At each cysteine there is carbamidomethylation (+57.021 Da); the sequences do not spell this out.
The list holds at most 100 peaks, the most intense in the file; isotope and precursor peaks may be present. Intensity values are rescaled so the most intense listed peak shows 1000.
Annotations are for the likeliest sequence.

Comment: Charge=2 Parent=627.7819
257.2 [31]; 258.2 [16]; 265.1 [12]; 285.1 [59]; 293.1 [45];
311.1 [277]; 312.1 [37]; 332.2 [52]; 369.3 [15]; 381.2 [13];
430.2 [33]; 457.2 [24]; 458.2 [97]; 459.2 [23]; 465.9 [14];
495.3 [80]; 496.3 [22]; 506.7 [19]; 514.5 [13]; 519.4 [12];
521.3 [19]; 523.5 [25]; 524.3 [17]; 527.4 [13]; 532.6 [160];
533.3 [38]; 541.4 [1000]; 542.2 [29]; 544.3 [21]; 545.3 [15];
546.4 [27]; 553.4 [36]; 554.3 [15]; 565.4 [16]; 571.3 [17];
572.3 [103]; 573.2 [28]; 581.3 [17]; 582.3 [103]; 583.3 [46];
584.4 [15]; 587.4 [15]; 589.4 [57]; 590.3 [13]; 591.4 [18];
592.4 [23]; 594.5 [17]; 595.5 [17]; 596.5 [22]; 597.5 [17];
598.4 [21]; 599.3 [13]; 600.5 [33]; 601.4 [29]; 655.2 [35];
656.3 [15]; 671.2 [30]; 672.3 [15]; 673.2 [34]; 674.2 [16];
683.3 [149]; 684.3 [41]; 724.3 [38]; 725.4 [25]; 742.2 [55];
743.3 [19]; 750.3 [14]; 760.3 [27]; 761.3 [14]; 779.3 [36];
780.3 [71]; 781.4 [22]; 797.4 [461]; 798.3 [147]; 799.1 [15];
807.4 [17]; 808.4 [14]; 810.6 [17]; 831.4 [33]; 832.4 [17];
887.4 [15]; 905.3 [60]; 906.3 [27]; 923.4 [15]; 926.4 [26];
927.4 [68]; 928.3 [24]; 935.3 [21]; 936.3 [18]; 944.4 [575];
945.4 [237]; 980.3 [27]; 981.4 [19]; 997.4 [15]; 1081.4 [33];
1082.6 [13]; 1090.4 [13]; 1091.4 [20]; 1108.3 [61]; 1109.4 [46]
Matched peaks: 257.2 y2-H2O | 293.1 b2-H2O | 311.1 b2 | 332.2 y3 | 430.2 a3 | 458.2 b3 | 459.2 b3 isotope | 495.3 y4 | 496.3 y4 isotope | 541.4 y9++ | 544.3 a4 | 572.3 b4 | 573.2 b4 isotope | 582.3 y5 | 583.3 y5 isotope | 655.2 b5-H2O | 673.2 b5 | 674.2 b5 isotope | 683.3 y6 | 684.3 y6 isotope | 742.2 b6-H2O | 760.3 b6 | 761.3 b6 isotope | 779.3 y7-H2O | 780.3 y7-NH3 | 781.4 y7-NH3 isotope | 797.4 y7 | 798.3 y7 isotope | 905.3 b7-H2O | 926.4 y8-H2O | 944.4 y8 | 945.4 y8 isotope | 980.3 b8 | 981.4 b8 isotope | 1081.4 y9 | 1082.6 y9 isotope | 1091.4 b9-NH3
Best candidate: [+42.0106]-MHFNTSYGQK
Match confidence: very high
Modified residues: acetylation on the N-terminus
Formula: C55H79N15O17S
Monoisotopic mass: 1253.5499 Da
Error: -0.5 ppm
Bonds covered: 8 of 9
Protein match: Probable eukaryotic initiation factor 4A (TCDM_00483, V5BS80)
Residues: 1-10
Organism: Trypanosoma cruzi
Order not fixed by the main ion series: Q9-K10

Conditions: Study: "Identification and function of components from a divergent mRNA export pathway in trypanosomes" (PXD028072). Organism: Trypanosoma cruzi Dm28c. The study looks for protein interactors of the mRNA export factors TcSub2 and TceIF4AIII in Trypanosoma cruzi, to find new parts of the trypanosome mRNA maturation and export machinery. Each bait purification is paired with a wild-type control purification. The sample was digested using trypsin. Instrument for these spectra: LTQ Orbitrap XL ETD. Fragment masses are of low resolution, good to about 0.5 m/z.